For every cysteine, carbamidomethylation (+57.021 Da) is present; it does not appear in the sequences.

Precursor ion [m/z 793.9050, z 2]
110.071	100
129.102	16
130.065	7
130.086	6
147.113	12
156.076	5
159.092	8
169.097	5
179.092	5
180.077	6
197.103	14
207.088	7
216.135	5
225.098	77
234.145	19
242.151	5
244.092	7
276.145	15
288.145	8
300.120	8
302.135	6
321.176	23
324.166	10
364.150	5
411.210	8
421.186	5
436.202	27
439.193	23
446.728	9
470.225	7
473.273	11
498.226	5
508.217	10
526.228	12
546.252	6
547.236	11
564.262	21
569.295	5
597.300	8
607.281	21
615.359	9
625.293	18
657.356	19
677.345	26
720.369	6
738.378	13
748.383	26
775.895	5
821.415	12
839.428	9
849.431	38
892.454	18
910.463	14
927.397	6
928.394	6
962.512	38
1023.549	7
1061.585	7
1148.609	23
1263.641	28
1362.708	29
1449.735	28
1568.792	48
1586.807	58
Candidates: {"HSVDSVLTALQDSSK": 0.99}
Modified residues: none | Chemical formula: C66H111N19O26 | Theoretical neutral mass: 1585.7948 Da | Matched intensity: 82% | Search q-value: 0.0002 | Measured neutral mass: 1585.795 Da | Order not fixed by the main ion series: none
Ion assignments: 147.113: y1, 234.145: y2, 321.176: y3, 436.202: y4, 564.262: y5, 677.345: y6, 748.383: y7, 849.431: y8, 962.512: y9, 1061.585: y10, 1148.609: y11, 1263.641: y12, 1362.708: y13, 1449.735: y14, 225.098: b2, 324.166: b3, 439.193: b4, 526.228: b5, 625.293: b6, 738.378: b7, 839.428: b8, 910.463: b9, 1023.549: b10, 129.102: y1-H2O, 130.086: y1-NH3, 216.135: y2-H2O, 546.252: y5-H2O, 547.236: y5-NH3, 207.088: b2-H2O, 421.186: b4-H2O, 508.217: b5-H2O, 607.281: b6-H2O, 720.369: b7-H2O, 821.415: b8-H2O, 411.210: b8-H2O++, 892.454: b9-H2O, 446.728: b9-H2O++, 197.103: a2, 498.226: a5, 597.300: a6, 1586.807: parent, 242.151: int(LQ), 244.092: int(QD), 302.135: int(SVD), 110.071: Imm-H

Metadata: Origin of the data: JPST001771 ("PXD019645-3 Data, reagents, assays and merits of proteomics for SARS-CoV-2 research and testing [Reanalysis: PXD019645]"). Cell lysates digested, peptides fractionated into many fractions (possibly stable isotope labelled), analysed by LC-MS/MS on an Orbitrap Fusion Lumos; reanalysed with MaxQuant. Recorded for this sample: material: cells. The peptides result from digestion with trypsin. The experiment used Orbitrap Fusion Lumos as its mass spectrometer.